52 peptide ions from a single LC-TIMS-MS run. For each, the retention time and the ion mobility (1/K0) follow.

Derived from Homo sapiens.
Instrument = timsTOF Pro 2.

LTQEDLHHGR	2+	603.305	36.1	0.937
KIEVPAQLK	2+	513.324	43.6	0.899
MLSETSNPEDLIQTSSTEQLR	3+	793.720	74.1	1.052
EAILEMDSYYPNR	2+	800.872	70.2	1.060
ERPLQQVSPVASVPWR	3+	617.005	66.3	0.865
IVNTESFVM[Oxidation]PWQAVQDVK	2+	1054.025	84.3	1.202
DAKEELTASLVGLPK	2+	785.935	72.7	1.055
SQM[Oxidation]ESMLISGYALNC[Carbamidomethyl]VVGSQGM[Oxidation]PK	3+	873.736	81.3	1.114
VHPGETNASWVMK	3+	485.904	44.4	0.751
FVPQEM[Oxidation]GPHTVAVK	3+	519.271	41.0	0.869
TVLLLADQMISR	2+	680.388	80.8	1.002
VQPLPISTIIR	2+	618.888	77.9	0.949
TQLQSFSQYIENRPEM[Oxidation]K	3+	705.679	61.7	0.968
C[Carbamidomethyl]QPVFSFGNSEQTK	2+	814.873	58.7	1.083
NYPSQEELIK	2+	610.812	48.7	0.968
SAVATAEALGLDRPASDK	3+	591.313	55.9	0.932
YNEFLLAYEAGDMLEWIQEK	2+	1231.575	105.4	1.325
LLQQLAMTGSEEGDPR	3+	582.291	61.5	0.916
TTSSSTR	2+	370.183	7.0	0.733
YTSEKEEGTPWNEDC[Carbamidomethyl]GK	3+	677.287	37.4	0.866
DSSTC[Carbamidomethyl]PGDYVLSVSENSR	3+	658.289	66.5	0.941
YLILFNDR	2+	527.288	72.5	0.893
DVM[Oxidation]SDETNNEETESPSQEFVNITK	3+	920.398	68.8	1.010
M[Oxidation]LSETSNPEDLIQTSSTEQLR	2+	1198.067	70.9	1.239
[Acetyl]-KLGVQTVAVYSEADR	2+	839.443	64.9	1.086
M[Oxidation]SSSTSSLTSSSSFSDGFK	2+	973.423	58.7	1.164
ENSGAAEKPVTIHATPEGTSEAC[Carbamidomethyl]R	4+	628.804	36.7	0.955
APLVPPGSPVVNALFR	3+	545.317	89.7	0.896
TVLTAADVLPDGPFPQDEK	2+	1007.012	82.5	1.166
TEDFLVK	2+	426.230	49.4	0.817
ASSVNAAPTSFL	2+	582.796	74.0	0.896
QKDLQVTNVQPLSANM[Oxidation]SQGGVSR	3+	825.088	53.5	0.979
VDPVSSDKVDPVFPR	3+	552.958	59.6	0.871
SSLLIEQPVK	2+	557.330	57.4	0.906
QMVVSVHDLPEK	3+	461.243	52.4	0.851
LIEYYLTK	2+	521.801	60.0	0.885
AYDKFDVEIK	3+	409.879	53.5	0.777
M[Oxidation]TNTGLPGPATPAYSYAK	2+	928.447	58.3	1.129
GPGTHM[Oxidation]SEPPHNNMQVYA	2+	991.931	38.3	1.152
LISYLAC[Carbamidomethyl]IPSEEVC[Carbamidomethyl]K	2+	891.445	77.1	1.125
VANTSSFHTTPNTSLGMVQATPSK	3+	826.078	57.1	0.976
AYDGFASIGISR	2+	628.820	66.1	0.960
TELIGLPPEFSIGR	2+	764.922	89.4	1.025
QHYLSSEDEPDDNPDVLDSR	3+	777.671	55.7	0.938
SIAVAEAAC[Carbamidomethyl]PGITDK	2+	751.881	55.9	1.013
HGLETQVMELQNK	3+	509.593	51.2	0.823
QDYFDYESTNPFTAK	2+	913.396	75.6	1.121
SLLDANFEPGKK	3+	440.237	56.1	0.789
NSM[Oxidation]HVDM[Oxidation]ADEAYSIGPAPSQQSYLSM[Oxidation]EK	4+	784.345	59.3	1.020
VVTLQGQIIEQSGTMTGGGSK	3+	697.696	65.6	0.977
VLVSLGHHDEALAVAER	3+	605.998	56.7	0.926
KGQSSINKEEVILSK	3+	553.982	34.4	0.856